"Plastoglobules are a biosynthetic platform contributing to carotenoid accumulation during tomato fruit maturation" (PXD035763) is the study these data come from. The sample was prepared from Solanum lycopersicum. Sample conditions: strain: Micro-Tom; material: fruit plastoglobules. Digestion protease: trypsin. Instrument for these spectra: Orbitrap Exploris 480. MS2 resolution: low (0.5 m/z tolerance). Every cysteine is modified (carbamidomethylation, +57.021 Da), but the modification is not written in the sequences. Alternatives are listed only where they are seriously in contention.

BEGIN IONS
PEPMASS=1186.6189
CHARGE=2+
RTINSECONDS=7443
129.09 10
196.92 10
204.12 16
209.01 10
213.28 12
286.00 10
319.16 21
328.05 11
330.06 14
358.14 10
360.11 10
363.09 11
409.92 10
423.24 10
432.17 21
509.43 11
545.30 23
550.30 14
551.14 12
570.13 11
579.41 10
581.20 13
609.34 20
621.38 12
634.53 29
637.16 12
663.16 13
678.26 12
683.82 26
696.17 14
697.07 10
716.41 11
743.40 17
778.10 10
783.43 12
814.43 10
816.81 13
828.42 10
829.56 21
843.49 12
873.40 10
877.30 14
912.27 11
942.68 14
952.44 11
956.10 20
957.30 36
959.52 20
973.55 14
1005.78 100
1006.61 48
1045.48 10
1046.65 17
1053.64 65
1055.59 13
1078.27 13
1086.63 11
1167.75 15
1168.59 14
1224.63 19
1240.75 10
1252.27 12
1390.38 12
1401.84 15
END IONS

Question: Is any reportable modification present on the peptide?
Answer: Yes, namely oxidation on M3.

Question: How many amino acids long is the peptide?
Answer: It contains 22 residues.

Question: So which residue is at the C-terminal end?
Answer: Lysine (K)

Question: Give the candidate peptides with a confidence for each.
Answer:
#1 TNM[+15.9949]PPGPFISFNPNVVVLLDGK (99%)

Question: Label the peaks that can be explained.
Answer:
204.12 → y2
319.16 → y3
545.30 → y5
743.40 → y7
1053.64 → y10
1167.75 → y11
1401.84 → y13
957.30 → y18^2+
1005.78 → y19^2+
363.09 → b3
129.09 → y1-H2O
432.17 → y4 or a4

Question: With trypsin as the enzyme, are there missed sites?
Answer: Missed sites: 0.

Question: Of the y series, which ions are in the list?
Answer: y2, y3, y5, y7, y10, y11, y13, y18 and y19.

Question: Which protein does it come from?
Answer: Allene oxide synthase 1, chloroplastic (AOS1, K4BV52), residues 115 to 136.